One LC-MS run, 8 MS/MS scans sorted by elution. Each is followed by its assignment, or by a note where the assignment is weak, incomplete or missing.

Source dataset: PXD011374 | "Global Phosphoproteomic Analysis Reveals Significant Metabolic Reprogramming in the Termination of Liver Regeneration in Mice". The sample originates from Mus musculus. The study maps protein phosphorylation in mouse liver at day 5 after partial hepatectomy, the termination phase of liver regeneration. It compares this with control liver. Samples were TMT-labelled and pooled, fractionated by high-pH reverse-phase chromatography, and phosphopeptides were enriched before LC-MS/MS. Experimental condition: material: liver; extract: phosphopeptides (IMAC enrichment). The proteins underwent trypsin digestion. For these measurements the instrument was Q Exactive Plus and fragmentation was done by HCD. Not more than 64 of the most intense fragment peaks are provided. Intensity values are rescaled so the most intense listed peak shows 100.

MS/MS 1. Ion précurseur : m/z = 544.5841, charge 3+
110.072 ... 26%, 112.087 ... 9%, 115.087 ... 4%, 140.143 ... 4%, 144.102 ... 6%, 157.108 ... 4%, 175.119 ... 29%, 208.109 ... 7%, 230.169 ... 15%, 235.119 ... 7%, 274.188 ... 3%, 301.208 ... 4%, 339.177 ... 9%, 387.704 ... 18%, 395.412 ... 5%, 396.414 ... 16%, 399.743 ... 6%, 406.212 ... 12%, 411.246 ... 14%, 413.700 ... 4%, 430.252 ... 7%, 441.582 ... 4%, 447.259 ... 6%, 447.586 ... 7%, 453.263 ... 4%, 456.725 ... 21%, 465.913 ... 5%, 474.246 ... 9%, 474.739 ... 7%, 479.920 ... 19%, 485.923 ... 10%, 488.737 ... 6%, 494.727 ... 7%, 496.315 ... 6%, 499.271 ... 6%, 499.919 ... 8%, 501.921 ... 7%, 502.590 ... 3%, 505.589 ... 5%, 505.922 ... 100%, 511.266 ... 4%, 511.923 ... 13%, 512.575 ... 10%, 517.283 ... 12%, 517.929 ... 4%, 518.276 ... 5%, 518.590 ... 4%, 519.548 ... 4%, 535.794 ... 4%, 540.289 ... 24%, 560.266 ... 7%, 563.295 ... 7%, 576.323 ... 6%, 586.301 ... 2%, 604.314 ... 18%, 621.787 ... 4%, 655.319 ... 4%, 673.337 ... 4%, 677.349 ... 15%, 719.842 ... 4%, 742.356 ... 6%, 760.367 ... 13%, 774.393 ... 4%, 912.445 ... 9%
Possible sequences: {"[TMT6plex]-AESSSS[Phospho]PHEHVR": "uncertain", "[TMT6plex]-AESSS[Phospho]SPHEHVR": "outside chance", "[TMT6plex]-AESS[Phospho]SSPHEHVR": "outside chance"}
Fragment annotation (first sequence):
175.119	y1
110.072	immonium H
540.289	y4
387.704	y6²⁺
604.314	b4
230.169	intact tag
677.349	y5
411.246	y3
760.367	b6-H3PO4
511.923	prec-H3PO4³⁺
517.283	b3
112.087	immonium R-NH3
339.177	y5²⁺
430.252	b2
576.323	a4
499.271	b3-H2O
673.337	b5-H2O
301.208	b1
157.108	y1-H2O
274.188	y2
586.301	b4-H2O

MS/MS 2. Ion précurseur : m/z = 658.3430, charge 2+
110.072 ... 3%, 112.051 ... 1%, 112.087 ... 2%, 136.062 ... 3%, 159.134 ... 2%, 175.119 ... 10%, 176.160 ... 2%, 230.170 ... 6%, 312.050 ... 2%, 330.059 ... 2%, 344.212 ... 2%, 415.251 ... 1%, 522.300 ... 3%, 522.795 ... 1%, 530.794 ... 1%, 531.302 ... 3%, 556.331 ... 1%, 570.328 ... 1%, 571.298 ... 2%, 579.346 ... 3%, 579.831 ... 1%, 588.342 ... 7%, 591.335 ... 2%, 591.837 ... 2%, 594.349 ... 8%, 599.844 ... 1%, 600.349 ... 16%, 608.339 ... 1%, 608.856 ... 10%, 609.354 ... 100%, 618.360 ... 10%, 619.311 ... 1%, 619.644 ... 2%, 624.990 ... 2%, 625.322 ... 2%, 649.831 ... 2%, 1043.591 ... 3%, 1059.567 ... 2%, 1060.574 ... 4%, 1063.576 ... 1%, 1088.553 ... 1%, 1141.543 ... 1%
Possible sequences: {"[TMT6plex]-NAS[Phospho]SK[TMT6plex]DR": "uncertain", "[TMT6plex]-NASS[Phospho]K[TMT6plex]DR": "uncertain"}
Fragment annotation (first sequence):
609.354	prec-H3PO4²⁺
175.119	y1
230.170	intact tag
522.300	b6-H3PO4²⁺
1043.591	b6-H3PO4
112.087	immonium R-NH3
649.831	prec-NH3²⁺
344.212	b1
415.251	b2

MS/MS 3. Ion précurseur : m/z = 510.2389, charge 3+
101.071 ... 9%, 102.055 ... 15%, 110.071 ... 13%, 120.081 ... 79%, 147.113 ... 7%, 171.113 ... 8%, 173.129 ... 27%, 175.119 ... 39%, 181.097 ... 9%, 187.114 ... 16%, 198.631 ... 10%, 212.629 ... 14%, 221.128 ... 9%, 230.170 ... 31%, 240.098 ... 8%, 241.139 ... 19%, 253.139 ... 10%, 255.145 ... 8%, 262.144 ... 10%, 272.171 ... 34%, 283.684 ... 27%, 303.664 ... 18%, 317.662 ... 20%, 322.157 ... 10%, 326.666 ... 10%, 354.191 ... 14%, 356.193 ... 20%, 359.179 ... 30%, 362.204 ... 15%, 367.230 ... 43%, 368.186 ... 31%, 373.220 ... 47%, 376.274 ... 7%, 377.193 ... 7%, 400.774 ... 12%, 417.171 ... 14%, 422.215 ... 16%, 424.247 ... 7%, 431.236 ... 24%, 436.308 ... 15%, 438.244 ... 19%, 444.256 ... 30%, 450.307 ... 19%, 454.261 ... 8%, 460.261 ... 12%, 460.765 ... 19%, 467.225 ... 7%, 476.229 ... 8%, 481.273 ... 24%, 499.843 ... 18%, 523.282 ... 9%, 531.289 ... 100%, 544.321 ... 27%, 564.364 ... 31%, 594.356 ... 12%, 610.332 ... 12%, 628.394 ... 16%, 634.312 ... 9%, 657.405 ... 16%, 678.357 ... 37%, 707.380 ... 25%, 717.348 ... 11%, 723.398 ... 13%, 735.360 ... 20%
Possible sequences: {"[TMT6plex]-HSS[Phospho]ETFSAPTR": "probable"}
Fragment annotation:
531.289	y5
120.081	immonium F
373.220	y3
367.230	b1
175.119	y1
678.357	y6
230.170	intact tag
444.256	y4
356.193	y3-NH3
187.114	y3²⁺
102.055	immonium E
417.171	b5-H2O²⁺
110.071	immonium H
326.666	b4-H3PO4²⁺
262.144	b3-H3PO4²⁺
523.282	b3-H3PO4
454.261	b2
377.193	b5-H3PO4²⁺

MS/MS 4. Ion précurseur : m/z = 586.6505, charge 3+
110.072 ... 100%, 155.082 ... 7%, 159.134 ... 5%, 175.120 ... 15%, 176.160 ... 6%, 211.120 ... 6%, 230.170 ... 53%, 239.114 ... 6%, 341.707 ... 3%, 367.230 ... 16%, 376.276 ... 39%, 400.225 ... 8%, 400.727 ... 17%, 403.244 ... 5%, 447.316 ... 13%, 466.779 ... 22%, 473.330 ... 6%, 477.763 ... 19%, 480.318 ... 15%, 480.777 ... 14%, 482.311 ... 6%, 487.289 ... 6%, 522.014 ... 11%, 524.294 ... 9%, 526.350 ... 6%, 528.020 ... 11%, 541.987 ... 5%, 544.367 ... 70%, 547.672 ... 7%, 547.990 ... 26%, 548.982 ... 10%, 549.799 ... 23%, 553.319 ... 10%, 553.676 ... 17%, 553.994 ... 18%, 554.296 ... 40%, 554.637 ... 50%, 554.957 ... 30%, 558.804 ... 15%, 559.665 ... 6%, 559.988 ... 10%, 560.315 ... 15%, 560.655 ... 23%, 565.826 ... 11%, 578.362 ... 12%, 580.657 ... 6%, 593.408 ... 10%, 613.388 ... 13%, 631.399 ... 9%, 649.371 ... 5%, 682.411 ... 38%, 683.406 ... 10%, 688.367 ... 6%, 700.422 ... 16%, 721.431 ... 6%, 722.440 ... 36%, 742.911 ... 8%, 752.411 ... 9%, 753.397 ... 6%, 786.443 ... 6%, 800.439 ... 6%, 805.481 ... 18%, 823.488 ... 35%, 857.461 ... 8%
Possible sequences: {"[TMT6plex]-HLLETHSS[Phospho]PAK[TMT6plex]": "probable"}
Fragment annotation:
110.072	immonium H
544.367	y3
230.170	intact tag
376.276	y1
722.440	b4
823.488	b5
553.994	prec-H3PO4³⁺
805.481	b5-H2O
367.230	b1
700.422	y5-H3PO4
558.804	b8-H3PO4²⁺
480.318	b2
480.777	b6²⁺
447.316	y2
613.388	y4-H3PO4
524.294	b7²⁺
239.114	TH internal
211.120	TH-CO internal
403.244	b5-H2O²⁺

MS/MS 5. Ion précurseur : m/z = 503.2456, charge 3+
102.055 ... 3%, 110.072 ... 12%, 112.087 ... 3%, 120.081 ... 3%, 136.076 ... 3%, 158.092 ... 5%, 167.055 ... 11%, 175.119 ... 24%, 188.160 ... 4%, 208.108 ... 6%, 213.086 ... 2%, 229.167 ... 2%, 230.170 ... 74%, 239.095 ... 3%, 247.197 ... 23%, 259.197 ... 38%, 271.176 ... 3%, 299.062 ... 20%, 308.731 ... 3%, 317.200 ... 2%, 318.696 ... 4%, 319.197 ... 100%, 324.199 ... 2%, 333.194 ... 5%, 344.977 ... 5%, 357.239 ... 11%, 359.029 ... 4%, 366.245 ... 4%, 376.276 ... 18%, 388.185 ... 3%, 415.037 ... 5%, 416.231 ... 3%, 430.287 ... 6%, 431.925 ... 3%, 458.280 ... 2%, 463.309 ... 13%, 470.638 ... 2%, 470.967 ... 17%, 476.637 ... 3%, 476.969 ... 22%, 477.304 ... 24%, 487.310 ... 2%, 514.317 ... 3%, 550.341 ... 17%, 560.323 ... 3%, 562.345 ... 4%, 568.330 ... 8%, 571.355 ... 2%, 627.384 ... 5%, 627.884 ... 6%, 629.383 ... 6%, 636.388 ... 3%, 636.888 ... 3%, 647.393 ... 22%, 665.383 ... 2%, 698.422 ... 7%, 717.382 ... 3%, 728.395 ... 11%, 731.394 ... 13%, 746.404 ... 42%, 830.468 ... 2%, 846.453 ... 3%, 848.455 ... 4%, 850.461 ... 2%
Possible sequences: {"[TMT6plex]-SLS[Phospho]S[Phospho]PPSSK[TMT6plex]": "probable"}
Fragment annotation:
230.170	intact tag
647.393	y4
376.276	y1
550.341	y3
463.309	y2
430.287	b2
629.383	y4-H2O
324.199	y4²⁺
317.200	b1

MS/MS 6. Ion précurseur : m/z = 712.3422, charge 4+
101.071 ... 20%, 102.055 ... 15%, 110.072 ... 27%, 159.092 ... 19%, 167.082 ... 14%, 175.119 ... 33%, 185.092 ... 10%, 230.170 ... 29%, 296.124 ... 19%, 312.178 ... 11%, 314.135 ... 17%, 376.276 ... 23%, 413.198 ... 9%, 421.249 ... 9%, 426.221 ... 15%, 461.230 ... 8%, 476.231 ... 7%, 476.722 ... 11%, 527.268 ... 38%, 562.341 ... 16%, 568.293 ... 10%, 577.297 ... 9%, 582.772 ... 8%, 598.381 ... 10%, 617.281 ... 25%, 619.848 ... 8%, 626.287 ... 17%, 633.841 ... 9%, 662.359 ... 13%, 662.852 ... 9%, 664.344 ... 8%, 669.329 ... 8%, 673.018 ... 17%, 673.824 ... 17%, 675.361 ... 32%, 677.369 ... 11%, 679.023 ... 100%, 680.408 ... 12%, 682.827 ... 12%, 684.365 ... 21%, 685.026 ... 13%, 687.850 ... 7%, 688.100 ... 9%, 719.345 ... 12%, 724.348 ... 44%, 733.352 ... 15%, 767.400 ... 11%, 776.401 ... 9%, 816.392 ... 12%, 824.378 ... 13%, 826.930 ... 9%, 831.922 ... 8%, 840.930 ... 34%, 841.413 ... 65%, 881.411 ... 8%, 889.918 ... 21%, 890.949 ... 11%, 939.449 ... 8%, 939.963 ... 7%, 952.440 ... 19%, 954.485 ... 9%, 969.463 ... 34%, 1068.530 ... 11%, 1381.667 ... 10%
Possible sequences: {"[TMT6plex]-RRPS[Phospho]DENSITPSEVQQWTNHR": "probable"}
Fragment annotation:
841.413	y6
724.348	b10-H2O²⁺
527.268	y4
969.463	y7
840.930	b13-H3PO4²⁺
175.119	y1
230.170	intact tag
110.072	immonium H
617.281	b8-H2O²⁺
889.918	b13²⁺
684.365	b10-H3PO4²⁺
101.071	immonium Q
296.124	PSE-H2O internal
952.440	y7-NH3
159.092	immonium W
314.135	PSE internal
626.287	b8²⁺
673.824	b9-H2O²⁺
733.352	b10²⁺
102.055	immonium E
426.221	y3
167.082	PS-H2O internal
824.378	y6-NH3
682.827	b9²⁺
816.392	b12-H2O²⁺
476.722	y7-NH3²⁺
1068.530	y8
312.178	y2
185.092	PS internal
1381.667	y11
577.297	b8-H3PO4²⁺
633.841	b9-H3PO4²⁺
776.401	b12-H3PO4²⁺
688.100	prec-H3PO4⁴⁺ iso1
954.485	b15-H3PO4²⁺
939.449	b14²⁺
582.772	b7²⁺
881.411	b13-NH3²⁺
461.230	b5²⁺
669.329	b15³⁺
687.850	prec-H3PO4⁴⁺
476.231	y7-H2O²⁺

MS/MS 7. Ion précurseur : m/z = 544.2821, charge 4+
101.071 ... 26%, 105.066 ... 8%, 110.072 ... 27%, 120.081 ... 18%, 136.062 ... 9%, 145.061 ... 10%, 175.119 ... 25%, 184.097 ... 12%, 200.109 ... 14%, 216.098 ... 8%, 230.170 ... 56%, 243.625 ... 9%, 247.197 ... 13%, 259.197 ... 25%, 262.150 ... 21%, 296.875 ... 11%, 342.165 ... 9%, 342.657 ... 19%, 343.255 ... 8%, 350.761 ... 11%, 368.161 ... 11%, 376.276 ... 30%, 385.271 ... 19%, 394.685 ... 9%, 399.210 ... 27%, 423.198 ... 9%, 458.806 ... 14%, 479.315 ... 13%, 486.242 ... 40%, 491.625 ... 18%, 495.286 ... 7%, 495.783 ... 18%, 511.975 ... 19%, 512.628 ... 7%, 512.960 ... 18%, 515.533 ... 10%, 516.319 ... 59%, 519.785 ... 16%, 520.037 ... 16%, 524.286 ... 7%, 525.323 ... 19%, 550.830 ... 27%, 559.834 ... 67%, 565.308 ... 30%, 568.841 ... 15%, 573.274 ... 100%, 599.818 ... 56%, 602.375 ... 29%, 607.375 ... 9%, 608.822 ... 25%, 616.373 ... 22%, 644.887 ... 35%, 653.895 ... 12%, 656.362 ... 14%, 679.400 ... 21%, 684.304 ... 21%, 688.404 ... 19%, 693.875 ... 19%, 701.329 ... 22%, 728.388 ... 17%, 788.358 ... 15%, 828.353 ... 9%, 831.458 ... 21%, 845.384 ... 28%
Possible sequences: {"[TMT6plex]-IK[TMT6plex]S[Phospho]FDSLGSQSSHSR": "secure"}
Fragment annotation:
573.274	y5
559.834	b6-H3PO4²⁺
516.319	b5-H3PO4²⁺
230.170	intact tag
599.818	b6-H2O²⁺
486.242	y4
644.887	b8-H3PO4²⁺
565.308	b5²⁺
845.384	y8
399.210	y3
110.072	immonium H
101.071	immonium Q
608.822	b6²⁺
175.119	y1
701.329	y6
616.373	b7-H3PO4²⁺
262.150	y2
684.304	y6-NH3
688.404	b9-H3PO4²⁺
693.875	b8²⁺
342.657	y6-NH3²⁺
385.271	b3-H3PO4²⁺
120.081	immonium F
728.388	b9-H2O²⁺
520.037	prec-H3PO4⁴⁺ iso1
519.785	prec-H3PO4⁴⁺
788.358	y7
200.109	y3²⁺
458.806	b4-H3PO4²⁺
656.362	b7-H2O²⁺
350.761	b2²⁺
145.061	GS internal
342.165	y6-H2O²⁺
828.353	y8-NH3
394.685	y7²⁺
423.198	y8²⁺
243.625	y4²⁺
343.255	b1
216.098	SQ internal

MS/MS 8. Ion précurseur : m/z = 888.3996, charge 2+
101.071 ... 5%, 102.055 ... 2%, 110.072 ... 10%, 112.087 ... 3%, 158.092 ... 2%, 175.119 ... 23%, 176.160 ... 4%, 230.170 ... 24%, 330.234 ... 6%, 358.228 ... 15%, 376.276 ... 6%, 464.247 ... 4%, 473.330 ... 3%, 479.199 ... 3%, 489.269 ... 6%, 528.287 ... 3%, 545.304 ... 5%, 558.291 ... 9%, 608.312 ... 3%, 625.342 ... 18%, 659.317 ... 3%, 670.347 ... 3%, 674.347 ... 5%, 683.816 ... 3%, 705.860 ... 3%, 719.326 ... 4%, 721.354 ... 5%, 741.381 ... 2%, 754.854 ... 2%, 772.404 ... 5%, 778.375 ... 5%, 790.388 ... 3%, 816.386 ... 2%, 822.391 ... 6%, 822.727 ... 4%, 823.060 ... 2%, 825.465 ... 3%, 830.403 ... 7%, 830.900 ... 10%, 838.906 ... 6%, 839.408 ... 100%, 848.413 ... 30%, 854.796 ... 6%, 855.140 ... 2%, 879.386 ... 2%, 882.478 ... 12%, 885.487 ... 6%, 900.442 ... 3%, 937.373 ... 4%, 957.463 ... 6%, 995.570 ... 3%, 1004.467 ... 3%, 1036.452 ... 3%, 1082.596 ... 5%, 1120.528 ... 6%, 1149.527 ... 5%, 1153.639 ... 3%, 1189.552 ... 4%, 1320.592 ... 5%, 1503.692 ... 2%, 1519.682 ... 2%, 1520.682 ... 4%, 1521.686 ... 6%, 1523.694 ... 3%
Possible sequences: {"[TMT6plex]-QMS[Phospho]YGPEEQLER": "secure"}
Fragment annotation:
839.408	prec-H3PO4²⁺
230.170	intact tag
175.119	y1
358.228	b1
558.291	b3-H3PO4
489.269	b2
1120.528	y9
957.463	y8
330.234	a1
721.354	b4-H3PO4
545.304	y4
1320.592	y11-H3PO4
101.071	immonium Q
778.375	b5-H3PO4
674.347	y5
1189.552	y10-H3PO4
112.087	immonium R-NH3
900.442	y7
1004.467	b7-H3PO4
102.055	immonium E
879.386	prec-H2O²⁺
158.092	y1-NH3
1503.692	b11-H3PO4